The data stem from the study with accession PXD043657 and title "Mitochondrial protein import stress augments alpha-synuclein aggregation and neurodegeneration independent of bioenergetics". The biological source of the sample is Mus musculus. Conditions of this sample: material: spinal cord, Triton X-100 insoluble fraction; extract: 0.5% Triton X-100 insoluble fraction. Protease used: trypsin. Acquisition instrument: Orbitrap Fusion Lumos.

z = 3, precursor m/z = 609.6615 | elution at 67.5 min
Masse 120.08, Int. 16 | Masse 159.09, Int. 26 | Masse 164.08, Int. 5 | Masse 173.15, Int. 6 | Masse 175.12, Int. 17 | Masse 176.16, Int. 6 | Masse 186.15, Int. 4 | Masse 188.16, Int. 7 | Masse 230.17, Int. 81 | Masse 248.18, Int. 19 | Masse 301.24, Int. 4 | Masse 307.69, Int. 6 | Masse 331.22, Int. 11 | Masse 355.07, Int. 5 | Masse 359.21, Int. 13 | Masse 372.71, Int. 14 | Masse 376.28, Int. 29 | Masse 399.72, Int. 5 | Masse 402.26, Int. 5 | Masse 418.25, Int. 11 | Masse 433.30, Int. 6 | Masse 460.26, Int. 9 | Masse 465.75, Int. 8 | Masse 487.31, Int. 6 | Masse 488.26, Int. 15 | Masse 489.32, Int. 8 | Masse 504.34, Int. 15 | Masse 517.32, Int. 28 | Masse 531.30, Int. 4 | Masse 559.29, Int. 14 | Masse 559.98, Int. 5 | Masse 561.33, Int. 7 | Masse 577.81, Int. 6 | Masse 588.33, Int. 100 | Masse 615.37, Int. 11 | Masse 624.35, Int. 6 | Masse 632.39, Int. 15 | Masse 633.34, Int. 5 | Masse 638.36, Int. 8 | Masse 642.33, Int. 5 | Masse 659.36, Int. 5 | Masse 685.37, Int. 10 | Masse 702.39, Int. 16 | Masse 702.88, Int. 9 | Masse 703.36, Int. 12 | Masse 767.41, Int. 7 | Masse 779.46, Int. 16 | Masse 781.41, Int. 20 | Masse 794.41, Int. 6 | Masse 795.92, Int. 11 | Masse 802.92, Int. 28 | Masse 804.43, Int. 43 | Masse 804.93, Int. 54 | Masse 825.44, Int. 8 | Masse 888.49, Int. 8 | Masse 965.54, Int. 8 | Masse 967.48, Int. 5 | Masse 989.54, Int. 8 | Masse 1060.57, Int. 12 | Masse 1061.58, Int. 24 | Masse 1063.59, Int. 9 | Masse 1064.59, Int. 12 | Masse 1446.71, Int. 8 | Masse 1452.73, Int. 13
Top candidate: [TMT6plex]-EEAM[Oxidation]RWFQQK[TMT6plex]
Posterior probability: 99%
Molecular formula: C76[13C]8H129N19[15N]2O22S; Explained intensity: 43%; Backbone bonds with an ion: 9 of 9; Precursor neutral mass: 1825.963 Da; Order taken from the database: none
Annotated peaks:
mz,ion
120.08,F immonium
159.09,W immonium
230.17,whole tag
331.22,a_1
359.21,b_1
376.28,y_1
460.26,a_2
487.31,y_2-NH3
488.26,b_2
504.34,y_2
531.30,a_3
559.29,b_3
561.33,y_6++
588.33,precursor-CH4SO+++
615.37,y_3-NH3
632.39,y_3
642.33,b_4-CH4SO
779.46,y_4
965.54,y_5